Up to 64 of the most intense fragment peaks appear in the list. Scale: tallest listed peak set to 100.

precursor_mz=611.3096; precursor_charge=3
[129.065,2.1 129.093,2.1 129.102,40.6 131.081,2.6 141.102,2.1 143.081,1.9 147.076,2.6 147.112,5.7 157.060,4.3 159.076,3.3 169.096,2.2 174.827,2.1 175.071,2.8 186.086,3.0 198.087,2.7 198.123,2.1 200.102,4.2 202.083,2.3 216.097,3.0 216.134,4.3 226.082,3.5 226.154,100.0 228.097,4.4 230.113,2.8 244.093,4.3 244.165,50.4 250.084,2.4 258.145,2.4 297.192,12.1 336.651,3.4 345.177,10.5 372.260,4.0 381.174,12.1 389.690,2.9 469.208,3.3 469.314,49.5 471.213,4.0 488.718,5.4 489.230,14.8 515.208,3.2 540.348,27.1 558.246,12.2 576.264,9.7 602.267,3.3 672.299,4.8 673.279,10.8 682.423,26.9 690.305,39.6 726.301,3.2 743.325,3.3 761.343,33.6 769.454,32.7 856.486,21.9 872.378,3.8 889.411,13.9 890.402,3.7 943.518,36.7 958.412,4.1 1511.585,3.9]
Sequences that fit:
1) KSEGSSNAQSSSAAAPKPK (almost certain)
Formula: C74H126N24O30
Calculated monoisotopic mass: 1830.9072 Da
Error: -0.1 ppm
Intensity explained: 94%
Ion assignments:
mz,ion
129.102,y1-H2O+
131.081,internal SA-CO
141.102,internal AP-CO
143.081,internal AA
147.076,internal SS-CO
147.112,y1+
157.060,internal SS-H2O
159.076,internal SA
169.096,internal AP
175.071,internal SS
186.086,internal NA
198.087,internal QS-H2O
198.123,b2-H2O+
200.102,internal AQ
202.083,internal SN
216.097,internal QS
216.134,b2+
226.154,y2-H2O+
230.113,internal SAA
244.165,y2+
297.192,internal APK
336.651,b7-H2O++
345.177,b3+
372.260,y3+
381.174,b8++
469.314,y4+
471.213,b5-H2O+
488.718,b10++
489.230,b5+
540.348,y5+
558.246,b6-H2O+
576.264,b6+
602.267,b13-H2O++
672.299,b7-H2O+
673.279,b7-NH3+
682.423,y7+
690.305,b7+
743.325,b8-H2O+
761.343,b8+
769.454,y8+
856.486,y9+
872.378,b9-NH3+
889.411,b9+
943.518,y10+
958.412,b10-H2O+

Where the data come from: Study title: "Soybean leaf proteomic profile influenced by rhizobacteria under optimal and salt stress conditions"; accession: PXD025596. This sample is of Glycine max origin. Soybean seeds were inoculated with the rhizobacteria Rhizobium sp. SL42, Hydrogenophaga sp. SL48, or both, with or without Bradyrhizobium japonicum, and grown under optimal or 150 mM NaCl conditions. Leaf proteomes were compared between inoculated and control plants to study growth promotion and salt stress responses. Sample details: material: leaf; setting: growth chamber, vermiculite; time: 28 days after planting. Peptides were produced with trypsin as the protease. MS/MS acquired on Q Exactive HF.